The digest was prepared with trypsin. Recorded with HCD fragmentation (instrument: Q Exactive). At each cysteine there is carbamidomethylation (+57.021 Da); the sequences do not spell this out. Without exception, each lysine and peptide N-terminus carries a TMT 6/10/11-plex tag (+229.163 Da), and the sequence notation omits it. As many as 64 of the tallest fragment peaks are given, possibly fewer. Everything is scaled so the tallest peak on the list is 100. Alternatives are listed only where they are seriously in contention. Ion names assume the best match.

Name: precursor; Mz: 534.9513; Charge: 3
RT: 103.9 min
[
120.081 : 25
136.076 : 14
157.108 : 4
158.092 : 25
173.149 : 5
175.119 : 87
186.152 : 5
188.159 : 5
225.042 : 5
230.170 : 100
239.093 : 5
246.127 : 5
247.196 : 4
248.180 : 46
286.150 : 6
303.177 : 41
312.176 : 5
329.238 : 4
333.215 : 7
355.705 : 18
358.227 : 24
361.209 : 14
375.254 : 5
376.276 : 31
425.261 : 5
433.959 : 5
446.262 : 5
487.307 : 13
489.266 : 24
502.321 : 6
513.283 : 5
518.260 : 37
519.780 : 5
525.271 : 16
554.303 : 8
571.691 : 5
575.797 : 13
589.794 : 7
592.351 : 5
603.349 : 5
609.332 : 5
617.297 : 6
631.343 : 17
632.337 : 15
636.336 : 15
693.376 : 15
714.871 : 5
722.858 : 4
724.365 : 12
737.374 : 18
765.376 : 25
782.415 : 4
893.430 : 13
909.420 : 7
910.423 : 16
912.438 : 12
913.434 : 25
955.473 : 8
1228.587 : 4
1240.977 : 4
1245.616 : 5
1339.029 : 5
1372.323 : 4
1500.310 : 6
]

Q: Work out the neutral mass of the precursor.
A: 1601.832 Da, obtained as 3 × (m/z − 1.00728).

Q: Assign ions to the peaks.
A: 175.119 [y1], 312.176 [y2], 425.261 [y3], 554.303 [y4], 355.705 [y5²⁺], 1245.616 [y9], 358.227 [b1], 518.260 [b2], 631.343 [b3], 893.430 [b5], 525.271 [b6²⁺], 589.794 [b7²⁺], 714.871 [b9²⁺], 157.108 [y1-H2O], 158.092 [y1-NH3], 693.376 [y5-NH3], 955.473 [y7-NH3], 1228.587 [y9-NH3], 603.349 [a3], 120.081 [F immonium], 230.170 [whole tag]

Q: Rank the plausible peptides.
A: QCIFDRELHR
Certainty: 0.99